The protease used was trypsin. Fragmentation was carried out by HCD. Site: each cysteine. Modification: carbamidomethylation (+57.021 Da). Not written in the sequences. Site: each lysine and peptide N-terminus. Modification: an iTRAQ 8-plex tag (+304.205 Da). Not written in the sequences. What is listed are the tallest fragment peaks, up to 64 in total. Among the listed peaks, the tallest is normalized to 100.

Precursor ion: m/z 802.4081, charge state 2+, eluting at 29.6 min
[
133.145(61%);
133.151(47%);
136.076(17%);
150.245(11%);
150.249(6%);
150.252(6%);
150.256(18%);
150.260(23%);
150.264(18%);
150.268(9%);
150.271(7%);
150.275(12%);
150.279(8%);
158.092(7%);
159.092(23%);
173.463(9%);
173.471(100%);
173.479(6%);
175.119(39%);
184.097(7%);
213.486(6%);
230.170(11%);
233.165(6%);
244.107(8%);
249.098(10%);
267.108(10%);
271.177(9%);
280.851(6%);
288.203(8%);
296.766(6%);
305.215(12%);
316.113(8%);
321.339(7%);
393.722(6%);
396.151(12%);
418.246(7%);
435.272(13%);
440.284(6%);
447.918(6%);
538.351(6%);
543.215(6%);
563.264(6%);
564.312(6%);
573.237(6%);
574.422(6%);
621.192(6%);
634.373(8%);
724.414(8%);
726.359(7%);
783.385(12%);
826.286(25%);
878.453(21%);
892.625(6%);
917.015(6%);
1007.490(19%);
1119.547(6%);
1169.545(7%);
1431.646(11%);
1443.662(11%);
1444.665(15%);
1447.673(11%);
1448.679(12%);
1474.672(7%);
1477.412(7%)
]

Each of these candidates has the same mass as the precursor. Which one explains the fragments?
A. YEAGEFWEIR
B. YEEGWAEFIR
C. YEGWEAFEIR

Option B: YEEGWAEFIR.

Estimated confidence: near certain
Annotated peaks: 175.119 -> y1; 288.203 -> y2; 435.272 -> y3; 564.312 -> y4; 878.453 -> y7; 1007.490 -> y8; 726.359 -> b3; 783.385 -> b4; 1169.545 -> b7; 158.092 -> y1-NH3; 271.177 -> y2-NH3; 418.246 -> y3-NH3; 440.284 -> a1; 316.113 -> internal-EEG; 136.076 -> immonium Y; 159.092 -> immonium W; 305.215 -> cleaved tag